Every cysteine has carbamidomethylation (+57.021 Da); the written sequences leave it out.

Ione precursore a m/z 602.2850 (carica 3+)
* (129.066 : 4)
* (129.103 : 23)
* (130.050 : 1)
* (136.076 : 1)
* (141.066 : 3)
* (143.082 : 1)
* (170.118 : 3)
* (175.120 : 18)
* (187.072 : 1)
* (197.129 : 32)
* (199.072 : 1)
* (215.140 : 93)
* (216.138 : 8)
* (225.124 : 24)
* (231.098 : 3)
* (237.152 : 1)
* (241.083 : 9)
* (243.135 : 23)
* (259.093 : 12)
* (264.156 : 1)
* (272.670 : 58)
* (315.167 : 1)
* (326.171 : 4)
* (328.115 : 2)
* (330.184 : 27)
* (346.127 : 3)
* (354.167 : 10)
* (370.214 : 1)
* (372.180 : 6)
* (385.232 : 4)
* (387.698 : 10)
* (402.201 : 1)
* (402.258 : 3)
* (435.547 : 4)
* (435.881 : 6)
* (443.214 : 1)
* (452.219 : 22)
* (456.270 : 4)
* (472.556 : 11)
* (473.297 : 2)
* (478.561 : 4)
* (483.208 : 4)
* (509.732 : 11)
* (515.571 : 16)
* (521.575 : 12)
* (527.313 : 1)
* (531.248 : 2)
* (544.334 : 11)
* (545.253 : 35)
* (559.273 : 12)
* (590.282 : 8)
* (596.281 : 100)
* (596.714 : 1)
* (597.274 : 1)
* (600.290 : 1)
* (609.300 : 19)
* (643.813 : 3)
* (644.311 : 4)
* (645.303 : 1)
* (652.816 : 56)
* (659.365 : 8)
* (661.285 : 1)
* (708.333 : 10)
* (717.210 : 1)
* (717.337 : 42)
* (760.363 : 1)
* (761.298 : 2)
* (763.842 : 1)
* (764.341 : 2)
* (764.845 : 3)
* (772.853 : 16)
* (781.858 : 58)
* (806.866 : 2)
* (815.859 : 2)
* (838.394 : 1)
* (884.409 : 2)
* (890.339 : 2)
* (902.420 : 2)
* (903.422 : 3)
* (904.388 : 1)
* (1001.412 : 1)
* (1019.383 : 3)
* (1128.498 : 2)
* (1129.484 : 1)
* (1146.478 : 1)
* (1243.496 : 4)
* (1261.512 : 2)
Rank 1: ELEESKADEDDAAARR
Assignment confidence: confident, 99%
Calculated monoisotopic mass: 1803.8235 Da; Precursor mass error: +5.4 ppm; Source protein: Uncharacterized protein (NEMVEDRAFT_v1g233305, A7SK16); Taxon: Nematostella vectensis; Order not shown by the fragments: A14-R15
Assigned peaks: 143.082 = internal AA | 175.120 = y(1) | 187.072 = internal AD | 215.140 = a(2) | 225.124 = b(2)-H2O | 231.098 = internal EE-CO | 237.152 = y(4) 2+ | 241.083 = internal EE-H2O | 243.135 = b(2) | 259.093 = internal EE | 264.156 = y(5)-NH3 2+ | 272.670 = y(5) 2+ | 315.167 = internal KAD | 328.115 = internal EES-H2O | 330.184 = y(6) 2+ | 346.127 = internal EES | 354.167 = b(3)-H2O | 372.180 = b(3) | 385.232 = y(3)-NH3 | 387.698 = y(7) 2+ | 402.201 = internal SKAD | 402.258 = y(3) | 443.214 = y(8)-H2O 2+ | 452.219 = y(8) 2+ | 456.270 = y(4)-NH3 | 473.297 = y(4) | 478.561 = y(13) 3+ | 483.208 = b(4)-H2O | 509.732 = y(9) 2+ | 521.575 = y(14) 3+ | 544.334 = y(5) | 545.253 = y(10) 2+ | 559.273 = y(15) 3+ | 596.281 = prec-H2O 3+ | 600.290 = y(11)-H2O 2+ | 609.300 = y(11) 2+ | 643.813 = y(12)-H2O 2+ | 644.311 = y(12)-H2O 2+ 13C | 652.816 = y(12) 2+ | 659.365 = y(6) | 708.333 = y(13)-H2O 2+ | 717.337 = y(13) 2+ | 772.853 = y(14)-H2O 2+ | 781.858 = y(14) 2+ | 806.866 = b(15)-H2O 2+ | 815.859 = b(15) 2+ | 838.394 = y(15) 2+ | 884.409 = b(8)-H2O | 902.420 = b(8) | 903.422 = y(8) | 1146.478 = b(10) | 1243.496 = b(11)-H2O | 1261.512 = b(11)

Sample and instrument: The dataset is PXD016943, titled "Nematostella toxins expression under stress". Derived from Nematostella vectensis. Sample conditions: material: whole polyps (3 females pooled); strain: North Carolina population; treatment: control (20 °C, normal conditions). Proteins were subjected to digestion with trypsin. Instrument = Q Exactive; fragmentation = HCD.